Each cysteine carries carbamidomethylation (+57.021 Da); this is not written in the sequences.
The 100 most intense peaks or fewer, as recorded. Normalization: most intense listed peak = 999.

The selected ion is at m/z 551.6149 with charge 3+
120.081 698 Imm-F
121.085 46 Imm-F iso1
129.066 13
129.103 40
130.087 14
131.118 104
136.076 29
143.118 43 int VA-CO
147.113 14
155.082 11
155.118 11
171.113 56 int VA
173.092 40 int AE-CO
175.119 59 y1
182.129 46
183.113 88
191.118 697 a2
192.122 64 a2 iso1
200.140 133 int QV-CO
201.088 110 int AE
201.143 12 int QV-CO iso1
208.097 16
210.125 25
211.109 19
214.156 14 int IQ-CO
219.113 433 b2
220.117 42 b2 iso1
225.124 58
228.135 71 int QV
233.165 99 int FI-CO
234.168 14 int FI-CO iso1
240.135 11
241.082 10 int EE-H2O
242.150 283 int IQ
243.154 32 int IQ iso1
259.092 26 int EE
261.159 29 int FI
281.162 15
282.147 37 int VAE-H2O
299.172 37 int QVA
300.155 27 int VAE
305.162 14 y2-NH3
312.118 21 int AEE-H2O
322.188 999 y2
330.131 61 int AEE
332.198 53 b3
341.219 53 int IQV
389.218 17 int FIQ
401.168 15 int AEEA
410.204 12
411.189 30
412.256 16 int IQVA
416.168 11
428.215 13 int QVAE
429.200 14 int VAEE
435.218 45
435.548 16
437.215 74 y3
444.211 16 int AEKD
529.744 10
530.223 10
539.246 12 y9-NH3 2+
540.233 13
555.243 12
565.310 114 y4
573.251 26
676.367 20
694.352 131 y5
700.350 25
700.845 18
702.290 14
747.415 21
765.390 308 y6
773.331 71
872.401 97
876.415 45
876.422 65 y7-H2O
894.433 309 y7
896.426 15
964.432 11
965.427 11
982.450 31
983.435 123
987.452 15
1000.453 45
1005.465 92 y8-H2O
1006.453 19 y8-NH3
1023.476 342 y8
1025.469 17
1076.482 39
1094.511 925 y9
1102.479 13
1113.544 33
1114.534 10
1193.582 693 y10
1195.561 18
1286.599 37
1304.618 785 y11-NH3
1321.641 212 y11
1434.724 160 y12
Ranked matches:
1. AFIQVAEEAEKDFR (confident)
Modified residues: none
Precursor error: +1.4 ppm
Explained intensity: 86%
Source protein: Phosphoserine aminotransferase (serC, A0A7H8UIP9)
Position in protein: 45-58
Neutral mass: 1651.823 Da
Order not fixed by the main ion series: A1-F2

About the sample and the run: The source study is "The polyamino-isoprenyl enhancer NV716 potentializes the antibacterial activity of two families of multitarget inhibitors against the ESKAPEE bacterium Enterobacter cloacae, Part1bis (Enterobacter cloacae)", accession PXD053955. The sample was obtained from Enterobacter cloacae. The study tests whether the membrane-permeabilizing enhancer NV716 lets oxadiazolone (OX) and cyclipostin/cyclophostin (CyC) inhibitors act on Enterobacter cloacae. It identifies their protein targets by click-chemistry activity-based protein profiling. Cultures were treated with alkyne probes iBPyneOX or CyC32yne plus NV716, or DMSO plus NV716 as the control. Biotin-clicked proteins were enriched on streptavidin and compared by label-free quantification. Experimental condition: strain: ATCC 23355; material: cell lysate; extract: streptavidin enrichment of click-labelled proteins. Digested with trypsin. Acquisition was done on Q Exactive Plus. Fragment m/z values are singly charged equivalents where a charge could be assigned, and as recorded otherwise.